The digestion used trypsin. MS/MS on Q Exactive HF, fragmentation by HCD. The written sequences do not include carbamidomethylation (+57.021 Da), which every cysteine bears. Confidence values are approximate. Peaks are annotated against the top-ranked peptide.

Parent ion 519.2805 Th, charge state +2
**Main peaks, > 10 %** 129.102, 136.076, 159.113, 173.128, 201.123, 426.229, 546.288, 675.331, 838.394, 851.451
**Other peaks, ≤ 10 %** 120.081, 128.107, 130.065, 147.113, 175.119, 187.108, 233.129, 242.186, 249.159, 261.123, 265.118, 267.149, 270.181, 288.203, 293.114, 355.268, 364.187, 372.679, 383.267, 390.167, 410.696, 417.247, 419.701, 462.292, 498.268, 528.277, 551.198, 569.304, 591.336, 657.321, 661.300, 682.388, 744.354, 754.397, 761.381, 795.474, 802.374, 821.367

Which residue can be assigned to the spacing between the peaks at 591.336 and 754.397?
Here the gap is 163.061, a match for tyrosine (Y) with its residue mass of 163.063.

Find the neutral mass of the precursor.
1036.546 Da; that is (m/z − 1.00728) times 2.

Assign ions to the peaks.
136.076,imm Y
426.229,y7^2
159.113,a2
851.451,y7
129.102,y1-H2O
754.397,y6
591.336,y5
242.186,y2-H2O
187.108,b2
462.292,y4
147.113,y1
390.167,internal PYE

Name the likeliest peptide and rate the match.
SVPYETTLK
Chance of being right: 99%
Could also be: none close
Likely interfering peptide: SIYEEELR, 2+, precursor 519.76. Ions: y1 175.119, b2 201.123, y2 288.203, b3 364.187, y3 417.247, y4 546.288, y5 675.331, y6 838.394